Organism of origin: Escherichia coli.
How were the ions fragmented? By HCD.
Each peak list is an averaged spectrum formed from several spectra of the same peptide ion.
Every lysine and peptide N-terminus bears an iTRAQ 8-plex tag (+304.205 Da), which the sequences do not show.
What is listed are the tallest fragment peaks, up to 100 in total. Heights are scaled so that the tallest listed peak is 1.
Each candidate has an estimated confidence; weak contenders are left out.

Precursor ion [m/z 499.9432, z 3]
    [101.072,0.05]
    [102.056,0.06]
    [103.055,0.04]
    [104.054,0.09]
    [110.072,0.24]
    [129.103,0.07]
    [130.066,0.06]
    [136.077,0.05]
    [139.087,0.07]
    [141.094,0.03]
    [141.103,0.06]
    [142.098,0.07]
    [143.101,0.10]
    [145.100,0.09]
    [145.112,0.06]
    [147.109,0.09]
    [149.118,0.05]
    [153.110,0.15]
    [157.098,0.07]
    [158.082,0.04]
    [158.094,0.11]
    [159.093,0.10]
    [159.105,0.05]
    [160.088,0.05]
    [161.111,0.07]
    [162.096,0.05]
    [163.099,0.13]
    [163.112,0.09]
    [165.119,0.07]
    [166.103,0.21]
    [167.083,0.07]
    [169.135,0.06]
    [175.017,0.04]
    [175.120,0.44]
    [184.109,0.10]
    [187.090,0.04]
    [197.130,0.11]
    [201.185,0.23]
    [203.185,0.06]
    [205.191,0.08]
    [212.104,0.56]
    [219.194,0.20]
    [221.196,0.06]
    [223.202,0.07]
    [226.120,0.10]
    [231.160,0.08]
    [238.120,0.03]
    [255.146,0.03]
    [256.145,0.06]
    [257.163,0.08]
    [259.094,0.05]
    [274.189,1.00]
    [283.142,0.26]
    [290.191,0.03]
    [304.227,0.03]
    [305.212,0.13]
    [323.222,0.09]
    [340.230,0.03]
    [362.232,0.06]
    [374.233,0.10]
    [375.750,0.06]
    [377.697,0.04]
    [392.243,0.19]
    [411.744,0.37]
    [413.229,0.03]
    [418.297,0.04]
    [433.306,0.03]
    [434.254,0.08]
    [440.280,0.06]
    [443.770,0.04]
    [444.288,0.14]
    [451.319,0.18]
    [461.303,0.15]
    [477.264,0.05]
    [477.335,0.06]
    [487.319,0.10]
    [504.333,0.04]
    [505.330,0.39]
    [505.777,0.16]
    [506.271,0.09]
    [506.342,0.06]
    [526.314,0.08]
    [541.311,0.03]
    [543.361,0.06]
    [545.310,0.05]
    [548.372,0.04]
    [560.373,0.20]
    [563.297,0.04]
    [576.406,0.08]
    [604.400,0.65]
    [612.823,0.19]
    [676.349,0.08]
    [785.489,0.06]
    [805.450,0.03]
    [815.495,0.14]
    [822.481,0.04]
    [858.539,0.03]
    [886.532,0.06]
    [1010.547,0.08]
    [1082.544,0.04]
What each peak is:
imm. M	104.05
y1-NH3	158.09
y1	175.12
b1^2+	231.16
y2-NH3	257.16
y2	274.19
intact tag	305.21
b4^2+	411.74
b5^2+	477.26
b6^2+	505.78
b6^2+ isotope	506.27
b2-NH3	543.36
y5	545.31
b8^2+	612.82
y6	676.35
b4-NH3	805.45
b4	822.48
b6	1010.55
Ranking:
* RVFDMGVDVR (0.99)
Modifications: only the fixed ones; Elemental formula: C58[13C]7H108N19[15N]O18S; Theoretical neutral mass: 1496.8076 Da; Intensity explained: 28%; Bonds covered: 6 of 9